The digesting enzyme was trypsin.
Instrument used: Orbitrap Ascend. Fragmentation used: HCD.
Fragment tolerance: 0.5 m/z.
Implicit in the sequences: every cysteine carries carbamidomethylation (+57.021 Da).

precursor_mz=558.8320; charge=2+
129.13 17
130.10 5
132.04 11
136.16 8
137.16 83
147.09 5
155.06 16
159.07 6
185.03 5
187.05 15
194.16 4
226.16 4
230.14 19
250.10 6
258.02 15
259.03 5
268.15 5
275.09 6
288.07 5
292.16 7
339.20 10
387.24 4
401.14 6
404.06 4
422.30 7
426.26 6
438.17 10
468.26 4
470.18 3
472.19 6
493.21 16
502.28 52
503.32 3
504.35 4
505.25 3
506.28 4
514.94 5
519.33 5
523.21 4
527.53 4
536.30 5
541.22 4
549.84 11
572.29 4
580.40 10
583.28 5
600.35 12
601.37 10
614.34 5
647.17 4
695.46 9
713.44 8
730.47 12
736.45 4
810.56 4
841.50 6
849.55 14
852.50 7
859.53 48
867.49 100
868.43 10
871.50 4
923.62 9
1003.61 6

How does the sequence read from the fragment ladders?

Precursor at m/z 558.8320 and 2+, hence neutral mass 1115.649 Da.

y ions: C-terminus first, starting mass water plus a proton (19.018):
y 155.06: +136.04 = a stretch of undetermined residues
y 268.15: +113.09 = L/I
y 339.20: +71.05 = A
y 580.40: +241.20 = possibly K/Q + L/I (order not shown)
y 695.46: +115.06 = D
y 810.56: +115.10 = D
y 867.49: +56.93 = G
y 1003.61: +136.12 = a stretch of undetermined residues
Step from the last y ion to MH+: 113.05 = L/I

Here is the b series, read from the N-terminus and starting from a proton (1.007):
b 422.30: +421.29 = a stretch of undetermined residues
b 849.55: +427.25 = a stretch of undetermined residues
Remaining mass between the last b ion and MH+ - H2O: 249.10 = a stretch of undetermined residues

Putting the steps together: L[gap 136.12]GDD[gap 241.20]AL[gap 136.04]. This is not a full sequence. Mass does not tell L from I, so L stands for either.

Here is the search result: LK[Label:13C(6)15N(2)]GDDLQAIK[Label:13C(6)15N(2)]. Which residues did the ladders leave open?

- K[Label:13C(6)15N(2)]: calculated 136.109, observed 136.12
- LQ: calculated 241.143, observed 241.20
- K[Label:13C(6)15N(2)]: calculated 136.109, observed 136.04
Its calculated mass is 1115.652 Da, and the precursor gives 1115.649.

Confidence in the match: secure
Ions assigned: 867.49 [y8], 137.16 [y1-H2O], 502.28 [y9^2], 155.06 [y1], 849.55 [b8], 549.84 [p-H2O^2], 339.20 [y3], 868.43 [y8 isotope], 580.40 [y5], 695.46 [y6], 422.30 [b4], 1003.61 [y9], 519.33 [b5-H2O], 268.15 [y2], 810.56 [y7]